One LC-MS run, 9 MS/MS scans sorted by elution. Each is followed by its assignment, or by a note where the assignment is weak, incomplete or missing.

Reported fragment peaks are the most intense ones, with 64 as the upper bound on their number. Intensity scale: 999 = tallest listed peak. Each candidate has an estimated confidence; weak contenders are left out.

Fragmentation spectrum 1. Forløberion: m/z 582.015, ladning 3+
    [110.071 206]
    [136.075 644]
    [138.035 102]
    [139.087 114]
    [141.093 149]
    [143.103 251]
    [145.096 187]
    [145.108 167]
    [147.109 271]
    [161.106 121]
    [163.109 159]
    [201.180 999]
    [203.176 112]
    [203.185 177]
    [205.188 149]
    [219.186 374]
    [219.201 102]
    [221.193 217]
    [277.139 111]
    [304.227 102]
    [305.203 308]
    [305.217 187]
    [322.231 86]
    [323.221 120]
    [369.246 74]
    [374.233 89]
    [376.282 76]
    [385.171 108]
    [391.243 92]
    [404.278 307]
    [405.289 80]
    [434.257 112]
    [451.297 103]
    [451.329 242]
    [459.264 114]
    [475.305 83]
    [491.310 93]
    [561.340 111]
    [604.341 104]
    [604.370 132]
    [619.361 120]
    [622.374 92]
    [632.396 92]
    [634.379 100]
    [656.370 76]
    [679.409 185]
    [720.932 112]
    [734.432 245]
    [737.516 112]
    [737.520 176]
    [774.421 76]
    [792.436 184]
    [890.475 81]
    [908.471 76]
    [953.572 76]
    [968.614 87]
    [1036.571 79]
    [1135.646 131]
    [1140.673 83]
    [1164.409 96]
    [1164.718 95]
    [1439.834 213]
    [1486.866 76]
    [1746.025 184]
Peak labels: 734.43 -> y4, 1140.67 -> y7, 404.28 -> b1, 604.37 -> b3, 619.36 -> y3-H2O, 376.28 -> a1, 110.07 -> imm H
Ranking:
1) [iTRAQ8plex]-VAEIHRPGEK[iTRAQ8plex] | 0.90
Protein: Succinate dehydrogenase [ubiquinone] flavoprotein subunit, mitochondrial (Ahy_Scaffold1g106774, A0A444WS36)
Position in protein: 461-470
Organism: Arachis hypogaea
Precursor neutral mass: 1743.023 Da

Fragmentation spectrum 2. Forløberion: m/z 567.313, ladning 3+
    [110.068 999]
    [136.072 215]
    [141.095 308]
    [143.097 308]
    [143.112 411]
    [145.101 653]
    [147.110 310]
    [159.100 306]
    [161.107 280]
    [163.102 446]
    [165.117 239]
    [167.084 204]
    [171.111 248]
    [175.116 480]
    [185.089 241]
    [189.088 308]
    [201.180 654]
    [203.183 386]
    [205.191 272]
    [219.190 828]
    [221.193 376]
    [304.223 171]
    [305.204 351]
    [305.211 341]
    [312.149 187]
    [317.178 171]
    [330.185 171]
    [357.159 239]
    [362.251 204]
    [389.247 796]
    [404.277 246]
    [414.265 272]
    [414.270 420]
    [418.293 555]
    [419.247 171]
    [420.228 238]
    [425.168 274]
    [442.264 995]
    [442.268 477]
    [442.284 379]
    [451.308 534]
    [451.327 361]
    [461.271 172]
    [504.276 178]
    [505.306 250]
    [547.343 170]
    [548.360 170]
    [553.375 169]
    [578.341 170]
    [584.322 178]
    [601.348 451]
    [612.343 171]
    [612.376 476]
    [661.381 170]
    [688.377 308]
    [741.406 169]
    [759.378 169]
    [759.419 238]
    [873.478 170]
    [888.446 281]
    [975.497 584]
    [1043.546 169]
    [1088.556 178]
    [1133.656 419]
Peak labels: 175.12 -> y1, 389.25 -> y3, 504.28 -> y4, 888.45 -> y8, 1088.56 -> y10, 420.23 -> y12 3+, 442.27 -> b1, 612.38 -> b3, 414.27 -> a1, 305.21 -> cleaved tag
Ranking:
1) [iTRAQ8plex]-HIGLSEASPDTIR | 0.95
Precursor neutral mass: 1698.917 Da

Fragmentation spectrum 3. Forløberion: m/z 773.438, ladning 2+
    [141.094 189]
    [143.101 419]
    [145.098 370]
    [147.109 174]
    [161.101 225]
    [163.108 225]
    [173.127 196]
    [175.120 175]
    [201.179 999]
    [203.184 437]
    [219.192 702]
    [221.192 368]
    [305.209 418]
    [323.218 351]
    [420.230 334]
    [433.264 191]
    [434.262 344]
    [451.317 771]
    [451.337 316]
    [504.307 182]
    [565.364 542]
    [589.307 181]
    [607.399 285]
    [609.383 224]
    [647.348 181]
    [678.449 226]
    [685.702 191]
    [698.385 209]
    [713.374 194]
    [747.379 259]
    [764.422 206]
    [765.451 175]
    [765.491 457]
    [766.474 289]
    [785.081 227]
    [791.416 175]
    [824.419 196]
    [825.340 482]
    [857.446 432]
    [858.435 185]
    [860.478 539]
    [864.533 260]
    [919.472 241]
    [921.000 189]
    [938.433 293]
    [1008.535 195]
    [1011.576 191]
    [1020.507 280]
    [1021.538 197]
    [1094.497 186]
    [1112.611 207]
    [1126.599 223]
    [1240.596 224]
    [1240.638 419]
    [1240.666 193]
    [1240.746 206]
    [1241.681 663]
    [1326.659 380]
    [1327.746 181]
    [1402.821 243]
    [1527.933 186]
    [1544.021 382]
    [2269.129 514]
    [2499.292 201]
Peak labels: 451.32 -> y1, 609.38 -> y3, 1011.58 -> y7, 1112.61 -> y8, 434.26 -> b1, 824.42 -> b5, 1008.54 -> b7, 919.47 -> b6-H2O, 764.42 -> p-H2O 2+
Ranking:
1) [iTRAQ8plex]-ETAMSIASK[iTRAQ8plex] | 0.90
Precursor neutral mass: 1544.861 Da

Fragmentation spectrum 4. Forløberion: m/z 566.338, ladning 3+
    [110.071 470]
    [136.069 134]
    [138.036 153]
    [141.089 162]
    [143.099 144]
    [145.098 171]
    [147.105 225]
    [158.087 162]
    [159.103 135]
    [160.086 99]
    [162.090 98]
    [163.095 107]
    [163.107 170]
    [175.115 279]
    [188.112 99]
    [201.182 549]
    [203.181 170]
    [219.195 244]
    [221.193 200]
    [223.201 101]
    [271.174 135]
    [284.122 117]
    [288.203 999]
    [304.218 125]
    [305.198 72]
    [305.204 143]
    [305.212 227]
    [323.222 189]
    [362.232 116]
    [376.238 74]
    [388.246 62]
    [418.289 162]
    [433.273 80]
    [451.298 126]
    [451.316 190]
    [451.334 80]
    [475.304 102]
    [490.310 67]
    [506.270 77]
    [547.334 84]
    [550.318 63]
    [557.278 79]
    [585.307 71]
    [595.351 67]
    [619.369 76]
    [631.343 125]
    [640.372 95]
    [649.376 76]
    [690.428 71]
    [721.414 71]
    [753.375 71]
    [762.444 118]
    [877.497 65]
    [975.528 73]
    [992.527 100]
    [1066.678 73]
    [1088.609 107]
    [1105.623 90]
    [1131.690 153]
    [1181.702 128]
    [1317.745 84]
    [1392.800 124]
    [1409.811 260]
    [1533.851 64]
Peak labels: 288.20 -> y2, 631.34 -> y5, 640.37 -> y8 2+, 1066.68 -> b4, 1181.70 -> b5, 1409.81 -> b7, 271.17 -> y2-NH3, 1392.80 -> b7-NH3, 305.21 -> cleaved tag
Ranking:
1) [iTRAQ8plex]-LTK[iTRAQ8plex]DDIDIR | 0.90
Protein: Ferredoxin--nitrite reductase, chloroplastic (Ahy_B10g103087, A0A444X377)
Position in protein: 112-120
Organism: Arachis hypogaea
Precursor neutral mass: 1695.992 Da

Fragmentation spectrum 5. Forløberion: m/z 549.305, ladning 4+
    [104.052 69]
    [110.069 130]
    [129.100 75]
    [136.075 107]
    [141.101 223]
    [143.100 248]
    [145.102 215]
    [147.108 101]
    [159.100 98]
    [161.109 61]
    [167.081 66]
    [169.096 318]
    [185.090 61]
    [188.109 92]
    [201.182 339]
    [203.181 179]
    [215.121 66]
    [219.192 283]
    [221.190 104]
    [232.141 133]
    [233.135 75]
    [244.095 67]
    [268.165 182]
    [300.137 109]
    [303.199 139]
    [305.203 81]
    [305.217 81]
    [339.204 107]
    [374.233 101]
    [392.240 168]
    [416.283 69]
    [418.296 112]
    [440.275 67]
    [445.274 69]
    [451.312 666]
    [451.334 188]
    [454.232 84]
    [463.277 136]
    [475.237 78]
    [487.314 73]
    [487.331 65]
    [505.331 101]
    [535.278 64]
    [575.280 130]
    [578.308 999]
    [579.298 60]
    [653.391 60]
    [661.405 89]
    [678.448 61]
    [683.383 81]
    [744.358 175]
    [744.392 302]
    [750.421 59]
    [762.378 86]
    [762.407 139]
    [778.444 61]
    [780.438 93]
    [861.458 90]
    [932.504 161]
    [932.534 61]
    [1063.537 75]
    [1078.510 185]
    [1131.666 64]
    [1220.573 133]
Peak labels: 451.31 -> y1, 678.45 -> y3, 1131.67 -> y8, 392.24 -> b1, 463.28 -> b2, 578.31 -> b3, 762.41 -> b5, 861.46 -> b6, 932.50 -> b7, 1063.54 -> b8, 445.27 -> b2-H2O, 744.39 -> b5-H2O, 268.17 -> internal PAV, 300.14 -> internal AMP, 339.20 -> internal PAVA, 454.23 -> internal PAVAD, 104.05 -> imm M
Ranking:
1) [iTRAQ8plex]-SADPSVAMPAVADQVK[iTRAQ8plex] | 0.99
Precursor neutral mass: 2193.191 Da

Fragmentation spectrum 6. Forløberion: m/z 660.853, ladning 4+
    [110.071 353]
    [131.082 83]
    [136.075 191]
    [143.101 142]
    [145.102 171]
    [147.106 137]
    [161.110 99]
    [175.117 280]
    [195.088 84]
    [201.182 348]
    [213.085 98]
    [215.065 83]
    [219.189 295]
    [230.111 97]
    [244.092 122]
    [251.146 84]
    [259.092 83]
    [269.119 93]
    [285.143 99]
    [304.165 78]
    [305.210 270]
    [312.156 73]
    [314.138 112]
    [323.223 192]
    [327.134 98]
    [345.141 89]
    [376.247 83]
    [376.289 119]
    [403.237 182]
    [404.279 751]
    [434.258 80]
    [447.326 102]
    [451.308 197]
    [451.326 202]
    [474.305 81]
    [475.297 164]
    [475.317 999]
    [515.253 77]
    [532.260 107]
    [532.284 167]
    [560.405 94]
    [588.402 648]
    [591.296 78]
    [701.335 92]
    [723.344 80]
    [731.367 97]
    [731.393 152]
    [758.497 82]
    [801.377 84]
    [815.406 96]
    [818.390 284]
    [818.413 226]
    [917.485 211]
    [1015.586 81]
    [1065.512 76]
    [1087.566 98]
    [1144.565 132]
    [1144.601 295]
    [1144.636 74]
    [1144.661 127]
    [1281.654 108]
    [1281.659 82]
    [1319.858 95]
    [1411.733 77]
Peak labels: 175.12 -> y1, 304.17 -> y2, 403.24 -> y3, 731.37 -> y6, 818.39 -> y7, 917.49 -> y8, 1087.57 -> y10, 1144.60 -> y11, 1281.65 -> y12, 404.28 -> b1, 475.32 -> b2, 588.40 -> b3, 758.50 -> b5, 515.25 -> y4-NH3, 801.38 -> y7-NH3, 376.29 -> a1, 447.33 -> a2, 560.41 -> a3, 195.09 -> internal HG, 230.11 -> internal QT, 244.09 -> internal DQ, 345.14 -> internal DQT, 110.07 -> imm H, 305.21 -> cleaved tag
Ranking:
1) [iTRAQ8plex]-VALAVDQTQEHGGLVSAQEVER | 0.99
Protein: Glycosyltransferase (DS421_19g635310, A0A6B9V2A3)
Position in protein: 407-428
Organism: Arachis hypogaea
Precursor neutral mass: 2639.383 Da

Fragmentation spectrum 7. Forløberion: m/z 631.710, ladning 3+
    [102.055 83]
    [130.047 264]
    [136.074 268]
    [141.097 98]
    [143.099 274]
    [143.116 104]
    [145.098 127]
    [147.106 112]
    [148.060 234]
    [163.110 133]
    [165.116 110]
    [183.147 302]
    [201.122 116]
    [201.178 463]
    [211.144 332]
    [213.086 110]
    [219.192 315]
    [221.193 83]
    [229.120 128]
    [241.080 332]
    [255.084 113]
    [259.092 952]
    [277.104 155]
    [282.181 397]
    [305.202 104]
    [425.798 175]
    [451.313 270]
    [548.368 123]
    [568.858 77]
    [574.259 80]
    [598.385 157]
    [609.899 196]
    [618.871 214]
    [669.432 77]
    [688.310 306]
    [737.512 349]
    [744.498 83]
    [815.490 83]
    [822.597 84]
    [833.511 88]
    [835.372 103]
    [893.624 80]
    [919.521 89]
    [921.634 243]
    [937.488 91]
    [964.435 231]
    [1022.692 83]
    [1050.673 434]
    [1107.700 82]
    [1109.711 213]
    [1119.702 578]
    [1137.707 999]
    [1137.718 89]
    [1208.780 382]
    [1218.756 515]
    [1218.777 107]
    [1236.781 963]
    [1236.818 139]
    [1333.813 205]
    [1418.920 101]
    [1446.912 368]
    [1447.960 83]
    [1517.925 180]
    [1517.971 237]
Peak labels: 148.06 -> y1, 277.10 -> y2, 737.51 -> b1, 425.80 -> b2 2+, 921.63 -> b3, 1050.67 -> b4, 1137.71 -> b5, 1236.78 -> b6, 1333.81 -> b7, 1446.91 -> b8, 130.05 -> y1-H2O, 259.09 -> y2-H2O, 1119.70 -> b5-H2O, 1218.78 -> b6-H2O, 822.60 -> a2, 1109.71 -> a5, 1208.78 -> a6, 1418.92 -> a8, 183.15 -> internal PL-CO, 201.12 -> internal VE-CO, 211.14 -> internal PL, 229.12 -> internal VE, 282.18 -> internal PLA, 102.06 -> imm E
Ranking:
1) [iTRAQ8plex]-K[iTRAQ8plex]LAESVPLAVEE | 0.99
Precursor neutral mass: 1892.108 Da

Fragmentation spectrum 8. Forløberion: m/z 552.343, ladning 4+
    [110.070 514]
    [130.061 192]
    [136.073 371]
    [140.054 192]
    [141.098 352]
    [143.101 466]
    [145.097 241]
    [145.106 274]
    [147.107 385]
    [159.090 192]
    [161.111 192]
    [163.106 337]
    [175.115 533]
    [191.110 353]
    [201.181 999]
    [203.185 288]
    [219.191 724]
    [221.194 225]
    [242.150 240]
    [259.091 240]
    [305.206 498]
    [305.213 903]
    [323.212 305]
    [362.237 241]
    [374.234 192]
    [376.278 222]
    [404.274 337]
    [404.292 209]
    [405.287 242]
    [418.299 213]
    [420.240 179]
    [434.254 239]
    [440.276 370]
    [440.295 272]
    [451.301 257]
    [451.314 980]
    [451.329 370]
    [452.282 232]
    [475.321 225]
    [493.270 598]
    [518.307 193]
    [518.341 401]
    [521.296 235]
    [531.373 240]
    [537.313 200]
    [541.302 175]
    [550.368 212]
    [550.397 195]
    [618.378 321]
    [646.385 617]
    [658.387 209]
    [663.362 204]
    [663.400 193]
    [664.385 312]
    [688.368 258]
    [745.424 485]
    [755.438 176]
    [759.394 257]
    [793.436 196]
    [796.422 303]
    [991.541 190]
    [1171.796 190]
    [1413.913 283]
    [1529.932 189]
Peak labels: 451.31 -> y1, 550.40 -> y2, 1171.80 -> y8, 1413.91 -> y10, 404.27 -> b1, 646.39 -> b3, 793.44 -> b4, 618.38 -> a3, 305.21 -> cleaved tag
Ranking:
1) [iTRAQ8plex]-VNQFIEVRPGIVVK[iTRAQ8plex] | 0.60
Precursor neutral mass: 2205.343 Da

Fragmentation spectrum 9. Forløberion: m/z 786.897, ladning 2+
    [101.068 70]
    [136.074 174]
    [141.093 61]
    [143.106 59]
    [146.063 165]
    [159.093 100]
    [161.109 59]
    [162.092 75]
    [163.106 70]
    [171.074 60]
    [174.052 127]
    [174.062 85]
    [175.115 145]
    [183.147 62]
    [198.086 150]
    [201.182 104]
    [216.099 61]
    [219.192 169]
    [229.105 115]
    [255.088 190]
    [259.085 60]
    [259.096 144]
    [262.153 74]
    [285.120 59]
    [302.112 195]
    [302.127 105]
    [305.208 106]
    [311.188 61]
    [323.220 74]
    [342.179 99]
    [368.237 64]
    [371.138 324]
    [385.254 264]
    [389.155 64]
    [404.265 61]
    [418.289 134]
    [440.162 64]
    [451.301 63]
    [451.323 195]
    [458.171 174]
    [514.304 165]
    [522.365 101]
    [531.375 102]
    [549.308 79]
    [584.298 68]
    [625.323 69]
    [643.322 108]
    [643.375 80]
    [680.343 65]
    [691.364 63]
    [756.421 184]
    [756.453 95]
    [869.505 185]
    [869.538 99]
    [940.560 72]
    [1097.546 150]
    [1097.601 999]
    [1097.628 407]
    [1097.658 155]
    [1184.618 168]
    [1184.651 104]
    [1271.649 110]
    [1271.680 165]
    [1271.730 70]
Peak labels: 175.12 -> y1, 385.25 -> y3, 514.30 -> y4, 756.42 -> y6, 869.51 -> y7, 1097.60 -> y9, 549.31 -> y9 2+, 1184.65 -> y10, 1271.68 -> y11, 174.06 -> b1, 302.11 -> b2, 389.16 -> b3, 625.32 -> y5-H2O, 584.30 -> y10-NH3 2+, 691.36 -> y12-H2O 2+, 371.14 -> b3-H2O, 458.17 -> b4-H2O, 146.06 -> a1, 198.09 -> internal QS-H2O, 216.10 -> internal QS
Ranking:
1) [Acetyl]-MQSSPMLLEEPIR | 0.99
Precursor neutral mass: 1571.779 Da

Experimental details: Sample origin: Arachis hypogaea. The sample: run type: fraction series; material: shell; extract: high-pH reversed-phase peptide fraction; itraq channels: mixed treatment conditions. Peptides were produced with trypsin as the protease. Instrument: TripleTOF 5600.